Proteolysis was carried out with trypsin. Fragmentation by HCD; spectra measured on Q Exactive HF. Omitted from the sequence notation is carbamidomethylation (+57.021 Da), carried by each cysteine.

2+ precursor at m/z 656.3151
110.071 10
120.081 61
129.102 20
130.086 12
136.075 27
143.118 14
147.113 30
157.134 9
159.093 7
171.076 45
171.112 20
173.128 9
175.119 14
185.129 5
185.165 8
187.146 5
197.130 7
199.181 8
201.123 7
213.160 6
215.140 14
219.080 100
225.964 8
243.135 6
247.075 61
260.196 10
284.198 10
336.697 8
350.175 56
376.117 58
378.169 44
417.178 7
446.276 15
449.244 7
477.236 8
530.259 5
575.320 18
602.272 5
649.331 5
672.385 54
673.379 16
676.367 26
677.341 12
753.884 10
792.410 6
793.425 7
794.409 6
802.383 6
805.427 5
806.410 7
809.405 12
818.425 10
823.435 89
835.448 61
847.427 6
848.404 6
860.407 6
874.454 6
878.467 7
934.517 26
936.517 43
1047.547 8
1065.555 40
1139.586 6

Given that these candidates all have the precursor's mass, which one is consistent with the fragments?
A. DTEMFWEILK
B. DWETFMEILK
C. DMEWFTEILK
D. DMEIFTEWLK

D, DMEIFTEWLK.

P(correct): 99%
Peak assignments: {"Imm-F": 120.081, "y1-H2O": 129.102, "y1-NH3": 130.086, "y1": 147.113, "Imm-W": 159.093, "int. EI-CO": 215.140, "a2": 219.080, "int. EI": 243.135, "b2": 247.075, "y2": 260.196, "b3": 376.117, "int. FTE": 378.169, "int. TEW": 417.178, "y3": 446.276, "int. TEWL": 530.259, "y4": 575.320, "y5": 676.367, "y6-H2O": 805.427, "y6-NH3": 806.410, "y6": 823.435, "y7": 936.517, "y8-H2O": 1047.547, "y8": 1065.555}